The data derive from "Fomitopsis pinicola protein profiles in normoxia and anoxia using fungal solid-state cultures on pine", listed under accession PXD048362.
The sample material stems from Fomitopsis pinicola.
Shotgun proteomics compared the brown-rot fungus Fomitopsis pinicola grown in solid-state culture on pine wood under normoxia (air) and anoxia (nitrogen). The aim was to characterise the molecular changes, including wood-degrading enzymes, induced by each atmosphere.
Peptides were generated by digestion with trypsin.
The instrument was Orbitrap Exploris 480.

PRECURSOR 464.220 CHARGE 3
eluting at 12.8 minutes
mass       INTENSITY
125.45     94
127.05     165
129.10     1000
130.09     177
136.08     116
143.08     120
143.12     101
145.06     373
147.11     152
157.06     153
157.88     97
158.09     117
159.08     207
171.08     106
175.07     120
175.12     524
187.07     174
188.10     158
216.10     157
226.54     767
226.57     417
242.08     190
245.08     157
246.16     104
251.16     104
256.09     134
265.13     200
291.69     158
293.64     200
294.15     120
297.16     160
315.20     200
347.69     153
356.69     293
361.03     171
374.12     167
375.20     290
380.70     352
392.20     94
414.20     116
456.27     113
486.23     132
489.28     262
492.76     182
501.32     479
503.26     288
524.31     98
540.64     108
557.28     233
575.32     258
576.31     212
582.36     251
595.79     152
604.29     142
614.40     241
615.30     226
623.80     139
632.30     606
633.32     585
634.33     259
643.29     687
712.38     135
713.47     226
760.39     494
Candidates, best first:
1) GSDEEIKEQAER	secure
PTMs: none
Formula: C55H91N17O25
Theoretical neutral mass: 1389.6372 Da
Matched intensity: 31%
Cleavages seen: 6 of 11
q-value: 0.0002
Protein: Orotidine 5'-phosphate decarboxylase (FOMPIDRAFT_1115206, S8FR75)
Residues: 247-258
Order not shown by the fragments: G1-S2, D3-I6, A10-E11
Fragment matches:
632.30: y5
175.12: y1
760.39: y6
145.06: b2
380.70: y6++
375.20: y3
503.26: y4
557.28: y9-H2O++
615.30: y10-NH3++
242.08: b3-H2O
492.76: y8-H2O++
374.12: int DEE
127.05: b2-H2O
188.10: y3++
623.80: y10++
486.23: y4-NH3
158.09: y1-NH3